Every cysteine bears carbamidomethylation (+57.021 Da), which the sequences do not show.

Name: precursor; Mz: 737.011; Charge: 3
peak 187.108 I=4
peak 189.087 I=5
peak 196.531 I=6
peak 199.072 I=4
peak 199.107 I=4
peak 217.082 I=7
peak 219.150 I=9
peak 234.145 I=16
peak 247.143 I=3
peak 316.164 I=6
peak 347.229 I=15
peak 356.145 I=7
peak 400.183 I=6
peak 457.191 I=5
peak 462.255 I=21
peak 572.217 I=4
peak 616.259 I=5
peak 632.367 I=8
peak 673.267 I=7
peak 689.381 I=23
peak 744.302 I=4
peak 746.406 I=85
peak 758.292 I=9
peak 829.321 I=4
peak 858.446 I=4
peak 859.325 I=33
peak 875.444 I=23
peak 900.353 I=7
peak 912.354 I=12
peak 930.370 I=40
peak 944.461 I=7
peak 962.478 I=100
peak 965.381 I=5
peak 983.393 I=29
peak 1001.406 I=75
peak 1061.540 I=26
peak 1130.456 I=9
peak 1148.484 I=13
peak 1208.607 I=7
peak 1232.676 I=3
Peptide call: TPEESEADAAFVSEGGGIDLSK
ID confidence: confident
Modified residues: none
Calculated monoisotopic mass: 2208.0070 Da
Share of listed intensity explained: 92%
Protein: Tr-type G domain-containing protein (SMACR_07367, A0A8S8ZKA0)
Observed mass: 2208.011 Da
Order taken from the database: T1-P2, S5-E6, G17-I18, S21-K22
Marked peaks:
187.108 internal VS
189.087 internal ES-CO
199.072 internal ES-H2O
199.107 b2
217.082 internal ES
219.150 internal FV-CO
234.145 y2
247.143 internal FV
347.229 y3
356.145 internal PEE
457.191 b4
462.255 y4
572.217 internal PEESE
632.367 y6
673.267 b6
689.381 y7
744.302 b7
746.406 y8
859.325 b8
875.444 y9
912.354 b9-H2O
930.370 b9
944.461 y10-H2O
962.478 y10
983.393 b10-H2O
1001.406 b10
1061.540 y11
1130.456 b11-H2O
1148.484 b11
1208.607 y12

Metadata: Taxonomy: Sordaria macrospora. Experimental condition: strain: R19027 (wild type); genotype: wild type; genome: PRJNA391581; material: mycelium; time: 7 days; medium: BMM liquid medium; method: trypsin digestion, pH 8. Protease: trypsin.